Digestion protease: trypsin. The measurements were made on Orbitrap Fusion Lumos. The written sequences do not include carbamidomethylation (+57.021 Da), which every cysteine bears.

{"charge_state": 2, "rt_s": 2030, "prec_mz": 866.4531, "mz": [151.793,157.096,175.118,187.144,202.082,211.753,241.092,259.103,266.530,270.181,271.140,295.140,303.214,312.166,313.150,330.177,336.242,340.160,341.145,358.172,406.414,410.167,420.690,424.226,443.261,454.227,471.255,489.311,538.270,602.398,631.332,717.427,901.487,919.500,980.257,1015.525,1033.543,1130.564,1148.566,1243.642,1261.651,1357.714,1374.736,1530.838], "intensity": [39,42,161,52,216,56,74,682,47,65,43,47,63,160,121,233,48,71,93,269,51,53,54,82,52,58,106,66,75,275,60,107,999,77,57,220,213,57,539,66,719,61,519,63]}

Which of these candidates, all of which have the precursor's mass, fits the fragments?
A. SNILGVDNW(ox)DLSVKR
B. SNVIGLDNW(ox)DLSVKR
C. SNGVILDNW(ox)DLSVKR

C, namely SNGVILDNW(ox)DLSVKR.

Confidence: 0.90
Peak annotations:
157.096: internal-GV
175.118: y1
202.082: b2
241.092: b3-18
259.103: b3
270.181: internal-GVI
271.140: internal-NGV
303.214: y2
330.177: a4
340.160: b4-18
341.145: b4-17
358.172: b4
443.261: a5
454.227: b5-17
471.255: b5
489.311: y4
602.398: y5
631.332: y10(2+)
717.427: y6
901.487: y7-18
919.500: y7
1015.525: y8-18
1033.543: y8
1130.564: y9-18
1148.566: y9
1243.642: y10-18
1261.651: y10
1357.714: y11-17
1374.736: y11
1530.838: y13